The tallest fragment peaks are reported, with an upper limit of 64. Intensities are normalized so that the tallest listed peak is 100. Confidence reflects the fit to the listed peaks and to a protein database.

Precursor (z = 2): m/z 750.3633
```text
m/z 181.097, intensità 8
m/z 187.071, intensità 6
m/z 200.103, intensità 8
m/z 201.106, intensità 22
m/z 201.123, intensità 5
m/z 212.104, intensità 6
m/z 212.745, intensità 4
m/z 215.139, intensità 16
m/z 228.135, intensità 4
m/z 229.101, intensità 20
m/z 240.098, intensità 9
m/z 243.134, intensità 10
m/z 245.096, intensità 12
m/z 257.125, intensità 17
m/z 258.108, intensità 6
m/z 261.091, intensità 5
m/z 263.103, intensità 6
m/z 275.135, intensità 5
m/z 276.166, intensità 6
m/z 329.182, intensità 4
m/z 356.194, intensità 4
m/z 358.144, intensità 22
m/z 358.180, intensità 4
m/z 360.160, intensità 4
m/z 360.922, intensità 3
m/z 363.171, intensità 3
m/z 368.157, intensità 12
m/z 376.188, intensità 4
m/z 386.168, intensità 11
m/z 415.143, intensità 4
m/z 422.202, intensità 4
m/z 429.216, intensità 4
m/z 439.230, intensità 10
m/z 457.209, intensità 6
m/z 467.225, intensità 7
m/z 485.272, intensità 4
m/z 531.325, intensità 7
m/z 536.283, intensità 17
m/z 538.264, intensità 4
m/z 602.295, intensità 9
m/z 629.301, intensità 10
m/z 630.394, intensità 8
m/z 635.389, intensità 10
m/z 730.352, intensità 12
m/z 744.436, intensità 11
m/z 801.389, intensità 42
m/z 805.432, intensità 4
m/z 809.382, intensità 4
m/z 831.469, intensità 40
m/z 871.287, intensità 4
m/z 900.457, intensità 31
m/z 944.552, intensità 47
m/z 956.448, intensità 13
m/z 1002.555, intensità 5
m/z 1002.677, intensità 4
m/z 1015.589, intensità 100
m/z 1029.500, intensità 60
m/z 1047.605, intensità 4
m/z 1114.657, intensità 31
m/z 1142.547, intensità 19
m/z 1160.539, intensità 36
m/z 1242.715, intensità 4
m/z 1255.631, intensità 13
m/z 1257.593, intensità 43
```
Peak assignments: y2 +TR at 276.166; y3 +Y at 439.230; y4 +Y at 602.295; y5 +Q at 730.352; y6 +A at 801.389; y7 +V at 900.457; y8 +E at 1029.500; y9 +M at 1160.539; y10 +P at 1257.593; y10^2 at 629.301; b2 +IE at 243.134; y3-17 at 422.202; a2 at 215.139; EPM internal at 358.144; MEV internal at 360.160; PMEV internal at 457.209
Peptide candidates: {"IEPMEVAQYYTR": "99%"}
Modified residues: none | Error: -0.4 ppm | Share of listed intensity explained: 37% | Protein: Cysteine--tRNA ligase (cysS, Q8KAK2) | Protein positions: 99-110 | Measured neutral mass: 1498.712 Da | Residues the ladder does not order: I1-E2, T11-R12
Another precursor seems to contribute: EGAQVALSNVATAIR, 2+, precursor 750.41. Ions: b2 at 187.071; b3 at 258.108; b4 at 386.168; y5 at 531.325; y6 at 630.394; y7 at 744.436; y8 at 831.469; y9 at 944.552; y10 at 1015.589; y11 at 1114.657; y12 at 1242.715

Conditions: Species sampled: Chlorobaculum tepidum TLS. Experimental condition: material: whole cell lysate; time: 20 hours post incubation. Digested with trypsin. The data were collected using HCD fragmentation.